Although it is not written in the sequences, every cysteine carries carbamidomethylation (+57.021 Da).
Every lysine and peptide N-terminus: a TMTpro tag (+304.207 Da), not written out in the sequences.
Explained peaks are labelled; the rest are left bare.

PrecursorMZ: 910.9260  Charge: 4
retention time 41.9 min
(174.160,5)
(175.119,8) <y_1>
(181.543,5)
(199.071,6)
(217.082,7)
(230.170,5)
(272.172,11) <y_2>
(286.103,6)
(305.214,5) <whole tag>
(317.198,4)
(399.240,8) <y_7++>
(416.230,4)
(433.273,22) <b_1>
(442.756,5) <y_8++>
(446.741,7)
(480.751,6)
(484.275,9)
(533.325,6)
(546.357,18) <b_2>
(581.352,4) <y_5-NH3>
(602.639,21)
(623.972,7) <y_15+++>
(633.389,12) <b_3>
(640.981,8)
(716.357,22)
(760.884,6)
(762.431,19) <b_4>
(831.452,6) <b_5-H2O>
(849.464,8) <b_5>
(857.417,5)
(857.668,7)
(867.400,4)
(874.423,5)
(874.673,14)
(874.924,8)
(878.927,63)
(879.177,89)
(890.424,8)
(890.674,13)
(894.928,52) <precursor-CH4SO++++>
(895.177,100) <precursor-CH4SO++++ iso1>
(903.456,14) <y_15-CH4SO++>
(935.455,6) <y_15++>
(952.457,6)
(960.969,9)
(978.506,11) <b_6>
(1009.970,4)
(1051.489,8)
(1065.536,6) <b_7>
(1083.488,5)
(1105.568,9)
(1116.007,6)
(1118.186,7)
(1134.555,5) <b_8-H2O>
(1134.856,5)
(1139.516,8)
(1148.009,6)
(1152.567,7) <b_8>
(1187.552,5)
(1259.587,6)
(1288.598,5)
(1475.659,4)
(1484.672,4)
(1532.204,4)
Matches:
  QLSESESSLEM[Oxidation]DDERYFNEM[Oxidation]SAQGLRPR, probability 90%
PTMs: oxidation on M11 and oxidation on M20
Molecular formula: C144[13C]7H239N41[15N]2O57S2
Monoisotopic mass: 3639.6742 Da
Precursor error: +0.2 ppm
Matched intensity: 43%
From protein: Coiled-coil domain-containing protein 6 (Ccdc6, D3YZP9)
Protein's organism: Mus musculus
Neutral mass: 3639.675 Da
Order taken from the database: L9-D13, E14-M20, A22-R26

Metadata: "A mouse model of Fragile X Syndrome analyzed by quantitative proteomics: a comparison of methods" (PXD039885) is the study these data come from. The sample material stems from Mus musculus. Experimental condition: material: cerebellum; tmt mix: wild type and Fmr1 knockout. Protease: trypsin. The spectra come from Orbitrap Eclipse, and fragmentation was by HCD.